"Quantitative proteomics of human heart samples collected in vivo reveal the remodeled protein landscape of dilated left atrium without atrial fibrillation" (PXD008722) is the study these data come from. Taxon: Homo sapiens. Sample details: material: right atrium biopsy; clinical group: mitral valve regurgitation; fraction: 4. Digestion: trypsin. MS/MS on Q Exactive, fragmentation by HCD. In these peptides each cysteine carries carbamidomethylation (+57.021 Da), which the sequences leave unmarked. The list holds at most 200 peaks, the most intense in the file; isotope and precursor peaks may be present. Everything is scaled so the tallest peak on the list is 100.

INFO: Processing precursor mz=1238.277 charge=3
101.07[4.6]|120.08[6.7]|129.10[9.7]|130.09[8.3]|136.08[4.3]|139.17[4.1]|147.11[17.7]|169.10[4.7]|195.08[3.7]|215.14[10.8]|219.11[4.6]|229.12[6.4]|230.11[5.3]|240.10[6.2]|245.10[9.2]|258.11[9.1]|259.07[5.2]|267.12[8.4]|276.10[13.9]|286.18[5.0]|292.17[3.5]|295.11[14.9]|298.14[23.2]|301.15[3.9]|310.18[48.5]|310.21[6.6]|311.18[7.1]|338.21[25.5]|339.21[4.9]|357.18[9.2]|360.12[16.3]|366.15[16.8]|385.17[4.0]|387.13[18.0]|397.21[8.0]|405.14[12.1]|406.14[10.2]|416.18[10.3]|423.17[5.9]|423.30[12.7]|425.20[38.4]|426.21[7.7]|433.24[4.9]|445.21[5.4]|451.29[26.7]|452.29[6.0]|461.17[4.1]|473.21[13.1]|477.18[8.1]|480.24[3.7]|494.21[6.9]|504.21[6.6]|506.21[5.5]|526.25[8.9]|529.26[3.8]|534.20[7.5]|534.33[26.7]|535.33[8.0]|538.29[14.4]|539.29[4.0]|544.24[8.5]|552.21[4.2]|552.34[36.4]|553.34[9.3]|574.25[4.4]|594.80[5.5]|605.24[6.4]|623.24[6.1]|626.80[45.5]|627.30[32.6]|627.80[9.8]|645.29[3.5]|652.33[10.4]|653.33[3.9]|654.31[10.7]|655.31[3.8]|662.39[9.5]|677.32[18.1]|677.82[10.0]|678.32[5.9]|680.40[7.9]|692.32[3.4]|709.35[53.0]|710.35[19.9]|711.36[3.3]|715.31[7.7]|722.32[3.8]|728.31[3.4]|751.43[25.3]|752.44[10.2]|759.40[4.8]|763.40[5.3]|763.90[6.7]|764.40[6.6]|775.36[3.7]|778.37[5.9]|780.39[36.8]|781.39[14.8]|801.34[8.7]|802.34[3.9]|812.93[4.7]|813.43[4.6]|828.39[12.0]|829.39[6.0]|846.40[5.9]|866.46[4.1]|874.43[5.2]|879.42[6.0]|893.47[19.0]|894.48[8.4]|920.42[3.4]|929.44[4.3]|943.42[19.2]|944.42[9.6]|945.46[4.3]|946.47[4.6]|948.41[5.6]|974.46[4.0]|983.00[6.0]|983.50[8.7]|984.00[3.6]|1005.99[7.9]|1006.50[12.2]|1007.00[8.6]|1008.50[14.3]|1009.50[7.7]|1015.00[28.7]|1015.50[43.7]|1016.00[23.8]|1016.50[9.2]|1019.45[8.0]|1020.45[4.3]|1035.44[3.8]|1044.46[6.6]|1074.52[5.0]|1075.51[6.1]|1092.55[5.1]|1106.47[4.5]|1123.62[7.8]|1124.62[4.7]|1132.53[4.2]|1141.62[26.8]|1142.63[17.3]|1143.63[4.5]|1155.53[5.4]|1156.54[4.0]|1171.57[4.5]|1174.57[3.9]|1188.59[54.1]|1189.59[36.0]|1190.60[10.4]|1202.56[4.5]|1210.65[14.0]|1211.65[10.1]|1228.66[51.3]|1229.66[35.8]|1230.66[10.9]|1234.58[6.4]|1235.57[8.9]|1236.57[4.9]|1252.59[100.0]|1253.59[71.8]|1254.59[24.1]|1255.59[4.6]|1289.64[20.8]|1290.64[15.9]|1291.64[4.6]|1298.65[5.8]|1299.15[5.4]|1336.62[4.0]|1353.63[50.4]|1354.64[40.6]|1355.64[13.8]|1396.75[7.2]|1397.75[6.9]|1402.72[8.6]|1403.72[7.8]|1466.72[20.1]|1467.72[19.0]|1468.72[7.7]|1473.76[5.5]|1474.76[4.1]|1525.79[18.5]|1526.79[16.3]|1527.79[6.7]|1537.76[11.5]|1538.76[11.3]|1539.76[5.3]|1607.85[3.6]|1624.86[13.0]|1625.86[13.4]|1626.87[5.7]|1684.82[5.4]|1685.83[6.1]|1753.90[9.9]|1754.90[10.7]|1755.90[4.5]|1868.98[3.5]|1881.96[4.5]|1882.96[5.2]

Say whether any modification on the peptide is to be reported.
Yes, modified as follows: cyclisation to pyroglutamate on the N-terminus, oxidation on M18 and oxidation on M24.

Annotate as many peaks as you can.
1252.59 is y11, 1253.59 is y11 M+1, 1188.59 is y11-CH4SO, 709.35 is y6, 1228.66 is b11, 1353.63 is y12, 310.18 is y2, 626.80 is y11 2+, 1015.50 is b18 2+ M+1, 1354.64 is y12 M+1, 425.20 is y3, 780.39 is y7, 552.34 is b5, 1189.59 is y11-CH4SO M+1, 1229.66 is b11 M+1, 627.30 is y11 2+ M+1, 1015.00 is b18 2+, 1141.62 is b10, 534.33 is b5-H2O, 451.29 is b4, 338.21 is b3, 751.43 is b7, 1254.59 is y11 M+2, 1016.00 is b18 2+ M+2, 298.14 is internal-PAE, 1289.64 is y12-CH4SO, 1466.72 is y13, 710.35 is y6 M+1, 893.47 is y8, 1467.72 is y13 M+1, 1525.79 is b14, 677.32 is y12 2+, 387.13 is internal-EQM(ox)-H2O, 147.11 is y1, 1142.63 is b10 M+1, 366.15 is internal-M(ox)FA, 360.12 is internal-PM(ox)D, 1526.79 is b14 M+1, 1290.64 is y12-CH4SO M+1, 295.11 is internal-M(ox)F, 781.39 is y7 M+1, 538.29 is y4, 1008.50 is y9, 1210.65 is b11-H2O, 276.10 is internal-QM(ox), 1355.64 is y12 M+2, 1625.86 is b15 M+1, 473.21 is internal-PM(ox)DL, 1624.86 is b15, 423.30 is a4, 1006.50 is b18-NH3 2+, 405.14 is internal-EQM(ox), 1537.76 is y14, 1538.76 is y14 M+1, 1230.66 is b11 M+2, 215.14 is internal-LT, 654.31 is internal-PAEVEQ, 1754.90 is b16 M+1, 1190.60 is y11-CH4SO M+2, 652.33 is y5, 416.18 is internal-TQAD, 752.44 is b7 M+1, 1211.65 is b11-H2O M+1, 677.82 is y12 2+ M+1, 1753.90 is b16, 627.80 is y11 2+ M+2, 129.10 is y1-H2O, 662.39 is b6-H2O, 553.34 is b5 M+1, 245.10 is internal-PM(ox), 357.18 is internal-VEQ, 1016.50 is b18 2+ M+3, 258.11 is internal-EQ, 1235.57 is y11-NH3, 526.25 is internal-PAEVE, 1007.00 is b18-NH3 2+ M+1, 1402.72 is y13-CH4SO, 894.48 is y8 M+1, 267.12 is internal-M(ox)F-CO, 130.09 is y1-NH3, 397.21 is internal-PAEV, 535.33 is b5-H2O M+1, 1005.99 is b18-H2O 2+, 680.40 is b6, 1403.72 is y13-CH4SO M+1, 1123.62 is b10-H2O, 426.21 is y3 M+1, 1468.72 is y13 M+2, 1009.50 is y9 M+1, 1396.75 is b13, 311.18 is y2 M+1, 1397.75 is b13 M+1, 494.21 is internal-QM(ox)FA, 763.90 is b14 2+ M+1, 1527.79 is b14 M+2, 120.08 is F immonium, 504.21 is internal-VEQM(ox), 310.21 is a3, 764.40 is b14 2+ M+2, 229.12 is internal-EV, 1234.58 is y11-H2O, 240.10 is internal-EQ-H2O, 1685.83 is y15 M+1, 452.29 is b4 M+1, 678.32 is y12 2+ M+2, 423.17 is internal-QM(ox)F, 1626.87 is b15 M+2, 1473.76 is y14-CH4SO, 594.80 is y11-CH4SO 2+, 1684.82 is y15, 1155.53 is y10, 763.40 is b14 2+, 230.11 is internal-TQ, 1539.76 is y14 M+2, 1882.96 is b17 M+1, 286.18 is internal-ALT, 1236.57 is y11-NH3 M+1, 433.24 is internal-FALT, 339.21 is b3 M+1, 169.10 is internal-PA, 812.93 is b15 2+, 1124.62 is b10-H2O M+1, 1291.64 is y12-CH4SO M+2, 101.07 is Q immonium, 1255.59 is y11 M+3, 219.11 is internal-FA, 813.43 is b15 2+ M+1, 1881.96 is b17, 1755.90 is b16 M+2, 1143.63 is b10 M+2, 136.08 is Y immonium, 552.21 is internal-EQM(ox)F, 461.17 is internal-TPM(ox)D, 866.46 is b8, 1474.76 is y14-CH4SO M+1, 539.29 is y4 M+1, 1156.54 is y10 M+1, 385.17 is internal-SPAE, 301.15 is internal-TQA, 653.33 is y5 M+1, 655.31 is internal-PAEVEQ M+1, 292.17 is y2-H2O, 692.32 is y6-NH3, 711.36 is y6 M+2

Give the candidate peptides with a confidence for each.
1) (pyro)-QLLLTQADKFSPAEVEQM(ox)FALTPM(ox)DLAGNIDYK (0.99)

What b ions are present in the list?
b3, b4, b5, b6, b7, b8, b10, b11, b13, b14, b15, b16, b17 and b18.

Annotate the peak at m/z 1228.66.
The peak at m/z 1228.66 belongs to b11, i.e. the first 11 residues (QLLLTQADKFS), charge 1+.

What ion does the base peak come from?
You are looking at y11 at m/z 1252.59, which corresponds to the last 11 residues (PMDLAGNIDYK), charge 1+.